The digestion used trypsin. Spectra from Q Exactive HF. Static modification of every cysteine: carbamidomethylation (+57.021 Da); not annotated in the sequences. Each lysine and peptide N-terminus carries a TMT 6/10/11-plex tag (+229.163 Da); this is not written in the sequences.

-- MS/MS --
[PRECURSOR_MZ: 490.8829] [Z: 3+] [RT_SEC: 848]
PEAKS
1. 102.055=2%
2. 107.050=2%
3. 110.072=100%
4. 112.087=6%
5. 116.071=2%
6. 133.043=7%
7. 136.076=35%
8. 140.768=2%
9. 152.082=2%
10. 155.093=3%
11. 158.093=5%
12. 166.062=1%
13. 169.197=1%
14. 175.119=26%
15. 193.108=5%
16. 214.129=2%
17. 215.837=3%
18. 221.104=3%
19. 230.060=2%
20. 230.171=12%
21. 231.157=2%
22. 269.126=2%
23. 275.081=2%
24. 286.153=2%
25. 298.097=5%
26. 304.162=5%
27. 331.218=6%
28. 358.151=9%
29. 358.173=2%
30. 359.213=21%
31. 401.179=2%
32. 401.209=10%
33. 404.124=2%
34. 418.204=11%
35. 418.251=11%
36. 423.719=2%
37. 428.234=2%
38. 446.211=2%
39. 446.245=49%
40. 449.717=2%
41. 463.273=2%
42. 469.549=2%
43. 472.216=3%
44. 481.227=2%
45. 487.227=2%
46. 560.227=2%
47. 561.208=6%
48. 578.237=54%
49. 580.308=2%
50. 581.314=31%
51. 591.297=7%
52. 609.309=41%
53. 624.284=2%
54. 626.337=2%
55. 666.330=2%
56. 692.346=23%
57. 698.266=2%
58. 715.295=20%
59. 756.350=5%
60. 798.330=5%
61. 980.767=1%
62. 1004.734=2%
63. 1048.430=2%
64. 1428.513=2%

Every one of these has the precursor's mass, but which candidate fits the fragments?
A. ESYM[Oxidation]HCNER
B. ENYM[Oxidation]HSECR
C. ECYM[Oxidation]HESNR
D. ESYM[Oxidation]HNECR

ESYM[Oxidation]HCNER (A).

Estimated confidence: 99%
Peak annotations:
102.055  imm(E)
110.072  imm(H)
112.087  imm(R-NH3)
133.043  imm(C(cam))
136.076  imm(Y)
158.093  y1-NH3
175.119  y1
230.171  cleaved tag
275.081  int CN
286.153  y2-H2O
298.097  int HC
304.162  y2
331.218  a1
358.151  y5++
359.213  b1
401.179  y3-NH3
404.124  int CNE
418.204  y3
418.251  a2
428.234  b2-H2O
446.245  b2
469.549  prec-CH4SO+++
560.227  y4-H2O
561.208  y4-NH3
578.237  y4
581.314  a3
591.297  b3-H2O
609.309  b3
692.346  b4-CH4SO
698.266  y5-NH3
715.295  y5
756.350  b4
798.330  y6-CH4SO
1048.430  y8-CH4SO